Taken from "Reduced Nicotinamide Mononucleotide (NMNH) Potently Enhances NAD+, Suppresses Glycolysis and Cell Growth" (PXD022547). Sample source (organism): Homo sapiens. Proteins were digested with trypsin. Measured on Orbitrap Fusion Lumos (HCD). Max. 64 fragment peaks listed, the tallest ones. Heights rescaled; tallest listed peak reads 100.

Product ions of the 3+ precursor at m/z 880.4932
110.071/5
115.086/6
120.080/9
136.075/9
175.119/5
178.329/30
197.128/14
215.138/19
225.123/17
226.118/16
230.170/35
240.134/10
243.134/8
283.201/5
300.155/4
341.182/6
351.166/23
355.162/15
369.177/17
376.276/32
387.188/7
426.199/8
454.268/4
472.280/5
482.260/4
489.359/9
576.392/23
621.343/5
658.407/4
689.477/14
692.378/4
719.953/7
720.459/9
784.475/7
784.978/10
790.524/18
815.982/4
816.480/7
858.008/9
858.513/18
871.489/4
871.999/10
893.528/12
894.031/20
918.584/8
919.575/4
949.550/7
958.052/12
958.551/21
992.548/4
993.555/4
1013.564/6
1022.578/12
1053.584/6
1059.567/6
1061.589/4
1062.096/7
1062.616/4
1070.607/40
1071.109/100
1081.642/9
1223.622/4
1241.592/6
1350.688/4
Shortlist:
  ELGSLPQEAFEK(tmt)YQTLSLK(tmt) (firm, 99%)
Modified residues: a TMT 6/10/11-plex tag on K12 and a TMT 6/10/11-plex tag on K19 | Formula: C115[13C]8H197N25[15N]2O36 | Monoisotopic mass: 2638.4624 Da | Precursor error: -1.7 ppm | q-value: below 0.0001 | Protein: Structural maintenance of chromosomes protein 3 (SMC3, Q9UQE7) | Position in protein: 945-963 | Protein's organism: Homo sapiens | Observed mass: 2638.458 Da | Order taken from the database: E1-L2, P6-Q7
Peak identities:
y1: 376.276
y2: 489.359
y3: 576.392
y4: 689.477
y5: 790.524
y6: 918.584
y7: 1081.642
y8(2+): 719.953
y9(2+): 784.475
y10(2+): 858.008
y11(2+): 893.528
y12(2+): 958.052
y14(2+): 1070.607
b2: 243.134
b3: 300.155
b4: 387.188
y13-NH3(2+): 1013.564
y14-H2O(2+): 1061.589
y14-NH3(2+): 1062.096
b2-H2O: 225.123
b4-H2O: 369.177
b5-H2O: 482.260
a2: 215.138
internal PQ: 226.118
internal PQE: 355.162
internal PQEA: 426.199
imm(F): 120.080
imm(Y): 136.075
whole tag: 230.170
y8(2+) iso1: 720.459
y9(2+) iso1: 784.978
y11(2+) iso1: 894.031
y12(2+) iso1: 958.551
y14(2+) iso1: 1071.109